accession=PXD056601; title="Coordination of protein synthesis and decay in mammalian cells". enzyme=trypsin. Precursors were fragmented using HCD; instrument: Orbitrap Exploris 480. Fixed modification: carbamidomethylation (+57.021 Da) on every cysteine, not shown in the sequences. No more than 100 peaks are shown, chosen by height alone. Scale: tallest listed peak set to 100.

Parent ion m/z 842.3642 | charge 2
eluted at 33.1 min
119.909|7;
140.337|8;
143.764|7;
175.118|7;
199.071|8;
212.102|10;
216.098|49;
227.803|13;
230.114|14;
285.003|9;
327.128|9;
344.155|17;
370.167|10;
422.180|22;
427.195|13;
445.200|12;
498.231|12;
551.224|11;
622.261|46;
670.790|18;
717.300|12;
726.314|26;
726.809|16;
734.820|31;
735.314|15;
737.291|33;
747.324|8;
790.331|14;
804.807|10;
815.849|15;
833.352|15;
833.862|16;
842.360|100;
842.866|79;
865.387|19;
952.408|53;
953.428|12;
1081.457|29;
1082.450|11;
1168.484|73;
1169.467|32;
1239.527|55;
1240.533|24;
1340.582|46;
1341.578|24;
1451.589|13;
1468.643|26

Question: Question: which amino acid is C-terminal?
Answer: Arginine, written R.

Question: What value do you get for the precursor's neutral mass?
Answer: 1682.714 Da, calculated as (m/z − 1.00728) × 2.

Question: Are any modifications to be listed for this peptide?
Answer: Modifications to report: none.

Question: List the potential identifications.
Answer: SQQTASESKDAESCR
Est. probability: 99%
Competing matches: -

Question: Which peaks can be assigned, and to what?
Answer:
842.36,precursor(2+)
842.87,precursor(2+) isotope
1168.48,y10
1239.53,y11
952.41,y8
216.10,b2
1340.58,y12
622.26,y5
737.29,y6
734.82,y13(2+)
1081.46,y9
1468.64,y13
726.31,y13-NH3(2+)
1240.53,y11 isotope
1341.58,y12 isotope
422.18,y3
865.39,y7
670.79,y12(2+)
344.16,b3
726.81,y13-NH3(2+) isotope
833.35,precursor-H2O(2+)
790.33,y14-NH3(2+)
230.11,QT internal
1451.59,y13-NH3
427.20,b4-H2O
498.23,b5-H2O
445.20,b4
551.22,y4
212.10,QT-H2O internal
327.13,b3-NH3
199.07,b2-NH3
175.12,y1

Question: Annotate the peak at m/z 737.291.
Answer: The peak at m/z 737.291 comes from y6, that is, the last 6 residues (DAESCR), charge 1+.